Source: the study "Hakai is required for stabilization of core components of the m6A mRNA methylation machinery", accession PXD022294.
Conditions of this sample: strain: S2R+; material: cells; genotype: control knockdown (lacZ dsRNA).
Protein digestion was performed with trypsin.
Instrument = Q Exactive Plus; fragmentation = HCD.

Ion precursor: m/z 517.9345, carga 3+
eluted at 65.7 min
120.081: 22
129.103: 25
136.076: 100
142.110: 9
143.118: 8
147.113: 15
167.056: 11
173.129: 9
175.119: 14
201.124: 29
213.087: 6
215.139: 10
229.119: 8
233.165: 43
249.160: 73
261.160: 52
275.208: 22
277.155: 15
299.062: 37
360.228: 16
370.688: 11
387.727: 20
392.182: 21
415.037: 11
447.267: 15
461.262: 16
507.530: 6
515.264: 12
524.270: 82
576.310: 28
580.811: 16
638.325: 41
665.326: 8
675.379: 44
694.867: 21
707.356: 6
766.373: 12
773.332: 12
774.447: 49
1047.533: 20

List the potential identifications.
  YLDIPDKSETDKK (0.99)

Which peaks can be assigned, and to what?
129.103 (y1-H2O); 136.076 (immonium Y); 147.113 (y1); 201.124 (int. LD-CO); 213.087 (int. PD); 229.119 (int. LD); 249.160 (a2); 275.208 (y2); 277.155 (b2); 392.182 (b3); 515.264 (y9-H2O 2+); 524.270 (y9 2+); 580.811 (y10 2+); 638.325 (y11 2+); 694.867 (y12 2+); 707.356 (y6); 1047.533 (y9)

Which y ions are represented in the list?
y1, y2, y6, y9, y10, y11 and y12.

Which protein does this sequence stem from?
RE02581p (Nrd1, Q5U158), residues 49 to 61.